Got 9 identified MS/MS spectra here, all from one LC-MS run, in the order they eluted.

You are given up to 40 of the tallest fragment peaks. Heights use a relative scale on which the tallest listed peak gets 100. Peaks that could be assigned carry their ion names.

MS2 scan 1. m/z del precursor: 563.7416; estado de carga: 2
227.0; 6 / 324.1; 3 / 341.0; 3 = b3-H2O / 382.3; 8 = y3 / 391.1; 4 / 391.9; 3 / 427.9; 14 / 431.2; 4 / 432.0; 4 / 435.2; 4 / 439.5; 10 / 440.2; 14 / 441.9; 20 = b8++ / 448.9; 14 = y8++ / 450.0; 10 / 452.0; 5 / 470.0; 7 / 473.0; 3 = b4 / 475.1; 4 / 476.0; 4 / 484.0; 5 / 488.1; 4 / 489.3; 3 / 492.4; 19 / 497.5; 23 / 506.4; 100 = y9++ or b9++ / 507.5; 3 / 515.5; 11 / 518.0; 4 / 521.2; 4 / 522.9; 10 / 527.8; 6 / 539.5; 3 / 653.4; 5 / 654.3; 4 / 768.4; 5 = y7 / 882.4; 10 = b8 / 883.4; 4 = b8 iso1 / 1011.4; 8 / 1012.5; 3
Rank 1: DDQNSKGHEP - high, 99%
Precursor mass error: -0.0 ppm
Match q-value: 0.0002
Protein's organism: Schizosaccharomyces pombe
Residues the ladder does not order: S5-G7, E9-P10

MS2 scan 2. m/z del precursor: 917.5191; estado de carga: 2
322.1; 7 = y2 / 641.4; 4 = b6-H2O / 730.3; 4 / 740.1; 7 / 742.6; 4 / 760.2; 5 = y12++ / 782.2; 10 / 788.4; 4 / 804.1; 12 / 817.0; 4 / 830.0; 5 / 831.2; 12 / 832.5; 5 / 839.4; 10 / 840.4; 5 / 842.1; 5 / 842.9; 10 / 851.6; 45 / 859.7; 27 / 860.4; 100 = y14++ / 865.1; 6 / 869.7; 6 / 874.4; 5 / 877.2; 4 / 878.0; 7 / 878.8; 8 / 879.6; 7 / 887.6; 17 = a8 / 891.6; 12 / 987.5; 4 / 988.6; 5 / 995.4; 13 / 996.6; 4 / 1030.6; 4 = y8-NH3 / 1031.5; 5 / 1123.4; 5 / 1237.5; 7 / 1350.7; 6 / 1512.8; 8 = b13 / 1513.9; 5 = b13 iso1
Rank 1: DSLSKQKKAIQREFR - fairly high, 90%
Precursor mass error: +0.9 ppm
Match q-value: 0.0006
Protein's organism: Schizosaccharomyces pombe
Residues the ladder does not order: S2-L3, S4-E13, F14-R15

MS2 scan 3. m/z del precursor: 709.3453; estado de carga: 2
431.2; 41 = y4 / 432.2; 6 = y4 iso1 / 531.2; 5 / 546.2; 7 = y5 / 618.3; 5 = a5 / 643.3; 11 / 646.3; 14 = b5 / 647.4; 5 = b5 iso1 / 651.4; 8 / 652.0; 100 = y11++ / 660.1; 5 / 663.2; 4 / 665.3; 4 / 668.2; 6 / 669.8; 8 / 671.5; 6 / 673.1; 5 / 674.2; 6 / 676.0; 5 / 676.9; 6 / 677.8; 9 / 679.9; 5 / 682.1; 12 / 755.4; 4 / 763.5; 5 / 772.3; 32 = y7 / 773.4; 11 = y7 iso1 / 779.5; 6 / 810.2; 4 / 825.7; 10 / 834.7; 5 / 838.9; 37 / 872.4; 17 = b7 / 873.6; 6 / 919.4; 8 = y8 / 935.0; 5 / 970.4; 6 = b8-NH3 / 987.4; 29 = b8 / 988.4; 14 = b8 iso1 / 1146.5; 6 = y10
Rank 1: DRNLFPEDANAR - high, 99%
Precursor mass error: +1.0 ppm
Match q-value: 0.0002
Protein's organism: Schizosaccharomyces pombe
Residues the ladder does not order: N3-L4, P6-E7, A9-R12

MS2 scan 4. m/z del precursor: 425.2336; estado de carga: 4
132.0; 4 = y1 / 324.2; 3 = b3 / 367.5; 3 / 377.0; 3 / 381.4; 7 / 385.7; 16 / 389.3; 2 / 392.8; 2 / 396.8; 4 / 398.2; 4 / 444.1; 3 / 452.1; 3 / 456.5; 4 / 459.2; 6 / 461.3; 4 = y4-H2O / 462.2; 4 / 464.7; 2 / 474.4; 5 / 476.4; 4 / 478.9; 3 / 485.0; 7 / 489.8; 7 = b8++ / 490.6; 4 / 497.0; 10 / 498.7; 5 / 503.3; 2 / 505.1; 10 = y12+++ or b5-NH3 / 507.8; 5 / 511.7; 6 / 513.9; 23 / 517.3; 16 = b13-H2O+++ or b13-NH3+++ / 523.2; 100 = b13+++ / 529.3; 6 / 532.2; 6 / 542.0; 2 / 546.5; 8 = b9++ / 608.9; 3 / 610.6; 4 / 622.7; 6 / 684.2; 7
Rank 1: DAHPTYRHIKSLFL - high, 99%
Precursor mass error: +0.2 ppm
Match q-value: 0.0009
Protein's organism: Schizosaccharomyces pombe
Residues the ladder does not order: D1-H3, P4-H8, K10-F13

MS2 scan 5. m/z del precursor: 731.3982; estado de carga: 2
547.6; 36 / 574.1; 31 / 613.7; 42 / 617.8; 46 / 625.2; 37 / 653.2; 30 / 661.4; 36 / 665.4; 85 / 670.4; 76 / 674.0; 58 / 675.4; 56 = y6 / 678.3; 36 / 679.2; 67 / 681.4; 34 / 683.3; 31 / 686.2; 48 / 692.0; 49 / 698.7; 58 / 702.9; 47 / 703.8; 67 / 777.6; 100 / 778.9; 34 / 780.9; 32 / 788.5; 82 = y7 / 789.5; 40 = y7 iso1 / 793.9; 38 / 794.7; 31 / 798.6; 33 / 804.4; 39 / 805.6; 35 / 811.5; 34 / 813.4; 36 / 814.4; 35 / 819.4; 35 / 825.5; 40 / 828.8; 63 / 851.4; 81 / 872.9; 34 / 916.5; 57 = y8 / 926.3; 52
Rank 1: DSITEKLQRTAIS - high, 99%
Precursor mass error: -1.1 ppm
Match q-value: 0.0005
Protein's organism: Schizosaccharomyces pombe
Residues the ladder does not order: D1-E5, Q8-S13

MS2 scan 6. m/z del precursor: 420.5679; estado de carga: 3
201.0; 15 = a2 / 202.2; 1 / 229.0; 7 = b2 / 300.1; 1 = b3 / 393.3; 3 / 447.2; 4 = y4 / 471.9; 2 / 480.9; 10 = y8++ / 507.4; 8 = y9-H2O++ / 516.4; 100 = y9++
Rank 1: DIALRMLTNRG - fairly high, 90%
Precursor mass error: +0.2 ppm
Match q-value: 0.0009
Protein's organism: Schizosaccharomyces pombe
Residues the ladder does not order: D1-I2, L4-L7, T8-G11

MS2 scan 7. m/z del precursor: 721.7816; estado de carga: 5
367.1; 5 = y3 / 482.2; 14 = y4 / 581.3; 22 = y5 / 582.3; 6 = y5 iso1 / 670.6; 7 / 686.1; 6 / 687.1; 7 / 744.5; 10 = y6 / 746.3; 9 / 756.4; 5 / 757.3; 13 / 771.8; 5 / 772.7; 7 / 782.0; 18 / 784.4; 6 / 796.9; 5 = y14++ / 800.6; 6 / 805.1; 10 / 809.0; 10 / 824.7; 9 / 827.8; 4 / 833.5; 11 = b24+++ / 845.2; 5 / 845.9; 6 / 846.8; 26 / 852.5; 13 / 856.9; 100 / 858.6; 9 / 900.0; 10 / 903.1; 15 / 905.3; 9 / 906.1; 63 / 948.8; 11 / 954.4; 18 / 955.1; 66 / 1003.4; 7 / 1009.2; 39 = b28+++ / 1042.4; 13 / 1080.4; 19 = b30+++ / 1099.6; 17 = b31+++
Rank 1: DLIVEAINKAGYEGKIKIGLDVASSEFYVDGKY - fairly high, 90%
Precursor mass error: +0.1 ppm
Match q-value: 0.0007
Protein's organism: Schizosaccharomyces pombe
Residues the ladder does not order: D1-G19, L20-S24, S25-F27, K32-Y33

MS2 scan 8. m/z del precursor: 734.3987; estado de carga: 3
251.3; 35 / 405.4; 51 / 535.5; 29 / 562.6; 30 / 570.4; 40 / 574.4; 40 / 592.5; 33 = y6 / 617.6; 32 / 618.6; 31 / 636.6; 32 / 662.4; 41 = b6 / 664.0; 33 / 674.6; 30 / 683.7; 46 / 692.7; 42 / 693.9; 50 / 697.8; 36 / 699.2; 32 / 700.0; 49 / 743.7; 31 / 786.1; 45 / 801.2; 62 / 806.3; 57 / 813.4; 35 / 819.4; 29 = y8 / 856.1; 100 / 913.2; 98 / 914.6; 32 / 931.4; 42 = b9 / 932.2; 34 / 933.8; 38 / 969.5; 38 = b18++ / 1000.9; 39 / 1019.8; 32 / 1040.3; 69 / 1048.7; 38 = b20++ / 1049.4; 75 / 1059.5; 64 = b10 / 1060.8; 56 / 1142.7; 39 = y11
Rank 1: DYVLGNGVLQPLLNILQSSAS - fairly high, 90%
Precursor mass error: +0.1 ppm
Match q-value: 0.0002
Protein's organism: Schizosaccharomyces pombe
Residues the ladder does not order: D1-N6, G7-L9, P11-L13, N14-I15, L16-S18, S19-A20

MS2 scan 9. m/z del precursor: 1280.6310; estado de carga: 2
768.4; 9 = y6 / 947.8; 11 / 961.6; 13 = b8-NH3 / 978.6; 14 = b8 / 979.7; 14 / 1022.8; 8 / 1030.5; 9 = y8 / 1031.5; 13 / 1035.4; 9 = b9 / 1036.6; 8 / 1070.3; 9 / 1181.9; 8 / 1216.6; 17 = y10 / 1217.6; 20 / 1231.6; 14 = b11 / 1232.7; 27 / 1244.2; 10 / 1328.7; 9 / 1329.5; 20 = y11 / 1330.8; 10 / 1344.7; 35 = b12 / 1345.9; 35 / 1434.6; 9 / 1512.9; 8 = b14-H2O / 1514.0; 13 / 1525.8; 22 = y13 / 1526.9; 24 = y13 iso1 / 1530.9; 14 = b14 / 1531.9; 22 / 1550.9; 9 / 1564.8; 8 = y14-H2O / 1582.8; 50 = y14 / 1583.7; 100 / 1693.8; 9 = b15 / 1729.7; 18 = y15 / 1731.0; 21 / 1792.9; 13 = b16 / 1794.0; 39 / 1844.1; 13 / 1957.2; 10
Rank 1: DIFVNELFGPVLSVYVYEDDNL - fairly high, 90%
Precursor mass error: +2.1 ppm
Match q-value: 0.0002
Protein's organism: Schizosaccharomyces pombe
Residues the ladder does not order: D1-L7, P10-V11, S13-V14, Y17-L22

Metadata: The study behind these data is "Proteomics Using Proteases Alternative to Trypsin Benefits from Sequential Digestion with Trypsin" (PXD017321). Species of origin: Schizosaccharomyces pombe OY26. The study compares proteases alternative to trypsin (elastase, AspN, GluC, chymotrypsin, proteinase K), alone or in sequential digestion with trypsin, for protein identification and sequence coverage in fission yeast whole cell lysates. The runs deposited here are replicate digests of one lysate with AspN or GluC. Recorded for this sample: strain: oy26; material: whole cell lysate; extract: in-gel digest with AspN. Protease for the digest: Asp-N. Peptides were fragmented with CID and the spectra were recorded on LTQ Orbitrap Elite. Low-resolution MS/MS; allow 0.5 m/z on fragment masses.